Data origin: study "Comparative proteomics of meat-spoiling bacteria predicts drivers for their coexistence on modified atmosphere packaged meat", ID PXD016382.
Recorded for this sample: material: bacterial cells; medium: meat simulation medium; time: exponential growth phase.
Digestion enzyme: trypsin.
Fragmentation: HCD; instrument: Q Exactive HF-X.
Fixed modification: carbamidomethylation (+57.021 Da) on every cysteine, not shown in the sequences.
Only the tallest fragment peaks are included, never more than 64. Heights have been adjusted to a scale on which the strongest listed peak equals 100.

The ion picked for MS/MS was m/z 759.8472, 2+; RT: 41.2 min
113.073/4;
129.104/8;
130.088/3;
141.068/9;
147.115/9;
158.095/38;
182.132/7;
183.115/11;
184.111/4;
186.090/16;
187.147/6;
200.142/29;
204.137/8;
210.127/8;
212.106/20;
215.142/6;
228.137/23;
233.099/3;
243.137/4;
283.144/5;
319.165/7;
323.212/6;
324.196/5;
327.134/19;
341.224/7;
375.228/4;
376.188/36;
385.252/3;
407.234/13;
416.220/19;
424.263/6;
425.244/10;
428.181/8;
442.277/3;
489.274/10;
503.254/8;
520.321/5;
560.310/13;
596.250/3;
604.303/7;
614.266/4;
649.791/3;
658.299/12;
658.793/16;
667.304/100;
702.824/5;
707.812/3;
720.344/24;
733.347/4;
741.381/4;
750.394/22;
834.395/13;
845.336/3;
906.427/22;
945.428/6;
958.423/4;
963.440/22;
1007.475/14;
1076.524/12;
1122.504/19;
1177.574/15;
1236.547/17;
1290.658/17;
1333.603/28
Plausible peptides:
1) NAPNDTWCAIGGDK [99%]
Modified residues: only the fixed ones
Molecular formula: C63H95N19O23S
Monoisotopic mass: 1517.6569 Da
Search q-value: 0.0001
Protein match: UPF0637 protein RAK27_16230 (RAK27_16230, A0AAW9K660)
Observed mass: 1517.680 Da
Residues whose order the peaks leave open: G12-D13
Fragment matches:
147.115	y1
319.165	y3
376.188	y4
489.274	y5
560.310	y6
720.344	y7
906.427	y8
1007.475	y9
1122.504	y10
1236.547	y11
1333.603	y12
667.304	y12 2+
702.824	y13 2+
186.090	b2
283.144	b3
129.104	y1-H2O
130.088	y1-NH3
658.299	y12-H2O 2+
658.793	y12-NH3 2+
158.095	a2
184.111	int(PN-CO)
212.106	int(PN)
327.134	int(PND)
428.181	int(PNDT)
614.266	int(PNDTW)
Likely also present: QVLTIETETSPDGK/2 at m/z 759.40, with y2 204.137, b2 228.137, b3 341.224, y4 416.220, y5 503.254, y6 604.303, y7 733.347, y8 834.395, y9 963.440, y10 1076.524, y11 1177.574, y12 1290.658